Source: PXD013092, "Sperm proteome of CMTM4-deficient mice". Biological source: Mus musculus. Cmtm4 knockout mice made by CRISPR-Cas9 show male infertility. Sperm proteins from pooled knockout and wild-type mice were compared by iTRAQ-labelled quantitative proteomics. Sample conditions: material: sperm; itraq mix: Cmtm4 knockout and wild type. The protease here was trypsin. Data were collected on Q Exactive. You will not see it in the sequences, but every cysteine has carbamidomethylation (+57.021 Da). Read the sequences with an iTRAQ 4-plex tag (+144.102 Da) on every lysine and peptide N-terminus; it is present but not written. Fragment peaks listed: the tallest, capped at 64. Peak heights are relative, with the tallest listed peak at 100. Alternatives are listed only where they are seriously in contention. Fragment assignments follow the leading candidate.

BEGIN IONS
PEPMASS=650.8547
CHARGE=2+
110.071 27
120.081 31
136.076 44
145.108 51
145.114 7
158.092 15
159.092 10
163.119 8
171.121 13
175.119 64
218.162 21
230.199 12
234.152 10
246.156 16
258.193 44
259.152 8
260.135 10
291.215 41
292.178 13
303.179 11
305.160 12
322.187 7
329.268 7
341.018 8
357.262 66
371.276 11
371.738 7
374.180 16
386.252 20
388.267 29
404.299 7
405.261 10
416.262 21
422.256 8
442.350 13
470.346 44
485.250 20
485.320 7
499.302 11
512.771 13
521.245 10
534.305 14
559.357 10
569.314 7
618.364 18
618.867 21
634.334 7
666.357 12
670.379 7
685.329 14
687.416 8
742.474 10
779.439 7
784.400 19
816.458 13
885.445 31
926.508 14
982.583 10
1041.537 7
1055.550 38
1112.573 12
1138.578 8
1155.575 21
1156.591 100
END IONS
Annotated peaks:
mz,ion
120.081,imm F
136.076,imm Y
145.108,cleaved tag
158.092,y1-NH3
175.119,y1
218.162,a1
246.156,b1
303.179,b2
305.160,y2-NH3
322.187,y2
388.267,a3
416.262,b3
485.250,y3
499.302,b4-H2O
685.329,y5
687.416,b6
784.400,y6
816.458,b7
885.445,y7
1055.550,y9
Peptide matches:
1. TGLTVAEYFR (confidence 0.99)
Modified residues: only the fixed ones | Chemical formula: C57[13C]3H93N14[15N]O17 | Calculated monoisotopic mass: 1299.6945 Da | Error: +0.3 ppm | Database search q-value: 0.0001